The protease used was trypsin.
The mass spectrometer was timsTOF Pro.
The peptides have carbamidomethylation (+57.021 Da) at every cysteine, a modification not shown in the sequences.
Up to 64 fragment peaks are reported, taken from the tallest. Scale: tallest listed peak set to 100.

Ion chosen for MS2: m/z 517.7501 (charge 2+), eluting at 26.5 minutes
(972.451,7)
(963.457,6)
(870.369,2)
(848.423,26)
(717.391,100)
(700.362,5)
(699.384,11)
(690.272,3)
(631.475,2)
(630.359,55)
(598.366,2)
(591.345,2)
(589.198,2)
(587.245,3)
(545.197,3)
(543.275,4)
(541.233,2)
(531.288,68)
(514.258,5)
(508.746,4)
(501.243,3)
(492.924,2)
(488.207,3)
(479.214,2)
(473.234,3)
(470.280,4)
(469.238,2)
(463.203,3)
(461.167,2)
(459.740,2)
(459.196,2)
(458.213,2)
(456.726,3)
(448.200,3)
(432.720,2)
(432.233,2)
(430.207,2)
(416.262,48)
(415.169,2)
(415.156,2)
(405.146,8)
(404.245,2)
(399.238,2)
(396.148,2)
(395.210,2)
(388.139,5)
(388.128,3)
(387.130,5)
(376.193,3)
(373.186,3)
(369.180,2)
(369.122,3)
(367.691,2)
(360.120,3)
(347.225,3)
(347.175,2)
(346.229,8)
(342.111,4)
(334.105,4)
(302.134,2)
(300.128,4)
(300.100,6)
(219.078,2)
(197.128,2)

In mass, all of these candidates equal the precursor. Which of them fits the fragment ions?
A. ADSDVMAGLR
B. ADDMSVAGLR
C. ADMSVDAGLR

C

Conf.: 99%
Fragment ions: int MS = 219.078 | b3-H2O+ = 300.100 | int SVD = 302.134 | int DMS = 334.105 | b4-H2O+ = 387.130 | y4-NH3+ = 399.238 | b4+ = 405.146 | y4+ = 416.262 | y9-H2O++ = 473.234 | p-H2O++ = 508.746 | y5-NH3+ = 514.258 | y5+ = 531.288 | y6+ = 630.359 | b7+ = 690.272 | y7-H2O+ = 699.384 | y7-NH3+ = 700.362 | y7+ = 717.391 | y8+ = 848.423 | y9+ = 963.457